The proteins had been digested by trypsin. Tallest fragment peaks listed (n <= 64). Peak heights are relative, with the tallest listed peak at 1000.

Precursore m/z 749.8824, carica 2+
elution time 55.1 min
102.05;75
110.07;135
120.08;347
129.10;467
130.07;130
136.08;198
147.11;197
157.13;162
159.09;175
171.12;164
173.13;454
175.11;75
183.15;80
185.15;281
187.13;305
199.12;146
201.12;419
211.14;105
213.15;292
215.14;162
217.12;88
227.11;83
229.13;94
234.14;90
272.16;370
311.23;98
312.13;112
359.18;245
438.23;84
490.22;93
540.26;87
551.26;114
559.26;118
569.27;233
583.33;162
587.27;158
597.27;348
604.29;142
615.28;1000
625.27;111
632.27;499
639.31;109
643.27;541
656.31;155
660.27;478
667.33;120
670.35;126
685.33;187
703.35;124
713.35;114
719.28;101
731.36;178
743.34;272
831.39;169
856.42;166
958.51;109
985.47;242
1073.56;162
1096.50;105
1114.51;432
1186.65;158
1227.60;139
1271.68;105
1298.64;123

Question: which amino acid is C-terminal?
Lysine, written K.

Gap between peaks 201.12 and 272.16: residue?
Gap: 71.04 | Match: alanine (A) | Residue mass: 71.04

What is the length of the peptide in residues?
Number of residues: 14.

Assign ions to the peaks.
imm E = 102.05 | imm F = 120.08 | y1-H2O = 129.10 | a2 = 173.13 | b2 = 201.12 | y2-NH3 = 217.12 | y2 = 234.14 | b3 = 272.16 | y4 = 438.23 | y5-H2O = 551.26 | y5 = 569.27 | y6 = 656.31 | y7 = 743.34 | y8 = 856.42 | y9 = 985.47 | y10-H2O = 1096.50 | y10 = 1114.51 | y11 = 1227.60 | y12 = 1298.64

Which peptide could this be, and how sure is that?
SLAIEELSSMGFSK, probability 90%

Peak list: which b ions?
b2 and b3.